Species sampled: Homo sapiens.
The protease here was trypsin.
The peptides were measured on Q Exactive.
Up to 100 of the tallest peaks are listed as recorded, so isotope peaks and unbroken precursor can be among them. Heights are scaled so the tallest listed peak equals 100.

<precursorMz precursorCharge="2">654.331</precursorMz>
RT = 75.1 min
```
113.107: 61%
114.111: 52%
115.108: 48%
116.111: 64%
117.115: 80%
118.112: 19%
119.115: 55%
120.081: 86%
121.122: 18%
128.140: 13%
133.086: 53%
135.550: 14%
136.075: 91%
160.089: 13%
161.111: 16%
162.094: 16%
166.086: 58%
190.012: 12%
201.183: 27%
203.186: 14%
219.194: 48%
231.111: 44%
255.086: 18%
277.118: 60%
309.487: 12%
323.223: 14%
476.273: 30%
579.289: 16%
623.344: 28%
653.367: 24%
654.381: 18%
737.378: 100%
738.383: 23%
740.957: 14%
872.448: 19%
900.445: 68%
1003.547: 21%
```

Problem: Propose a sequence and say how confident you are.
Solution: [+304.2054]-GNFNYIEF
Probability: 98%

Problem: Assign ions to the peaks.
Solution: 113.11 -> tag reporter; 114.11 -> tag reporter; 115.11 -> tag reporter; 116.11 -> tag reporter; 117.12 -> tag reporter; 118.11 -> tag reporter; 119.12 -> tag reporter; 121.12 -> tag reporter; 136.08 -> Y immonium; 166.09 -> y1; 277.12 -> y2-H2O; 476.27 -> b2; 623.34 -> b3; 737.38 -> b4; 738.38 -> b4+i; 872.45 -> a5; 900.45 -> b5